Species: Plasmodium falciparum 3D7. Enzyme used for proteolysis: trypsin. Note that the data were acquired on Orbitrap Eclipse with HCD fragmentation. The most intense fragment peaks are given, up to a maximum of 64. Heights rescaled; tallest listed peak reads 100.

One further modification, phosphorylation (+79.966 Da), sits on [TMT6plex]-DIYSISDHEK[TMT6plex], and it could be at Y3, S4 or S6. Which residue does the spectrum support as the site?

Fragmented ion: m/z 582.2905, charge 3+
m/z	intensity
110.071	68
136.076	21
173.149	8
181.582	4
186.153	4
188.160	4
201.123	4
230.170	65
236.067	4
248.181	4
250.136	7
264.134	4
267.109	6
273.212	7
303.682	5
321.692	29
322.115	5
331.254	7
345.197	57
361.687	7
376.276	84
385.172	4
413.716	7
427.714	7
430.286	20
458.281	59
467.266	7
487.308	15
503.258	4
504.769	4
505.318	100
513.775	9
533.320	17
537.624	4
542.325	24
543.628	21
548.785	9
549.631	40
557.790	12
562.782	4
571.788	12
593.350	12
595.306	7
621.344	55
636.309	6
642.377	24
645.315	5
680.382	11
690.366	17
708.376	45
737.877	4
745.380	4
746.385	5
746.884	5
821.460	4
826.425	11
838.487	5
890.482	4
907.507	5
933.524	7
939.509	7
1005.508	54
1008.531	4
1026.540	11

The answer is S6, corresponding to [TMT6plex]-DIYSIS[Phospho]DHEK[TMT6plex]. There is a fit between b_4+ at 708.376 and b_5+ at 821.460 and S6, and none between b_4+ at 708.376 and b_5+ at 821.460 and S4. Localization to S6 is in line with b_3+ at 621.344, b_4+ at 708.376 and b_5+ at 821.460; localization to Y3 is not.

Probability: 0.99
Peaks accounted for: 505.32 (y_2+), 376.28 (y_1+), 110.07 (imm(H)), 230.17 (intact tag), 458.28 (b_2+), 345.20 (b_1+), 621.34 (b_3+), 1005.51 (b_7-H3PO4+), 708.38 (b_4+), 549.63 (precursor-H3PO4+++), 321.69 (y_3++), 642.38 (y_3+), 136.08 (imm(Y)), 430.29 (a_2+), 690.37 (b_4-H2O+), 487.31 (y_2-H2O+), 571.79 (b_8-H3PO4++), 593.35 (a_3+), 826.43 (y_5-H3PO4+), 680.38 (a_4+), 1026.54 (y_7-H3PO4+), 513.78 (y_7-H3PO4++), 413.72 (y_5-H3PO4++), 595.31 (y_8-H3PO4++), 939.51 (y_6-H3PO4+), 636.31 (b_9-H3PO4++), 267.11 (HE internal), 890.48 (b_6-H3PO4+), 821.46 (b_5+), 201.12 (SI internal)